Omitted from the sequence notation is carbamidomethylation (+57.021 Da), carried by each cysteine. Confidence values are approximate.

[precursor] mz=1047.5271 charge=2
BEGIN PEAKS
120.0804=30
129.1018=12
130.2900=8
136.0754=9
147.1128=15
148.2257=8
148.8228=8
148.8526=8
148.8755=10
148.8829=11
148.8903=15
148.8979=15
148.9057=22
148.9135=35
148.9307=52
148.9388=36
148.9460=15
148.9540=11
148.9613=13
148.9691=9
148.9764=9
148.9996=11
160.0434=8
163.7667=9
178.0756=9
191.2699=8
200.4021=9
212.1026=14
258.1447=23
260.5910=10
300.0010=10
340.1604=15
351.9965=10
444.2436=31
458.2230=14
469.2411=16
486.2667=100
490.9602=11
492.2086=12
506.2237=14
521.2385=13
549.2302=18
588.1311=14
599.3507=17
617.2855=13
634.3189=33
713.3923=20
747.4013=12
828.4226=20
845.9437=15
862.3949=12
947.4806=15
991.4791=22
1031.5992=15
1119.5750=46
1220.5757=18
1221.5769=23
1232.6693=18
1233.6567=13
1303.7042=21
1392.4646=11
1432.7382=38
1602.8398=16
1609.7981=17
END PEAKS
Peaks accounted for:
120.0804 → F immonium
129.1018 → y1-H2O
136.0754 → Y immonium
147.1128 → y1
258.1447 → y2-NH3
340.1604 → internal PNQ
469.2411 → y4-NH3
486.2667 → y4
492.2086 → b5
506.2237 → internal YDNL
521.2385 → a6
549.2302 → b6
599.3507 → y5
713.3923 → y6
828.4226 → y7
862.3949 → b9
991.4791 → y8
1119.5750 → y9
1232.6693 → y10
1303.7042 → y11
1432.7382 → y12
1602.8398 → y14
Sequences that fit:
  AAFDSGIEAIKYDNLPNQK, probability 0.99
Modifications: none
Molecular formula: C93H144N24O31
Calculated mass: 2093.0429 Da
Explained intensity: 44%
Bond coverage: 12 of 18
Neutral mass: 2093.040 Da
Peptide ends: one end was not made by the enzyme
Order taken from the database: A1-S5, P16-Q18

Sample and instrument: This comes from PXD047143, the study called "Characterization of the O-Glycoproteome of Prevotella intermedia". Species: Prevotella intermedia ATCC 25611 = DSM 20706. Sample conditions: strain: ATCC 25611. Peptides were produced with trypsin as the protease. For these measurements the instrument was Orbitrap Fusion Lumos.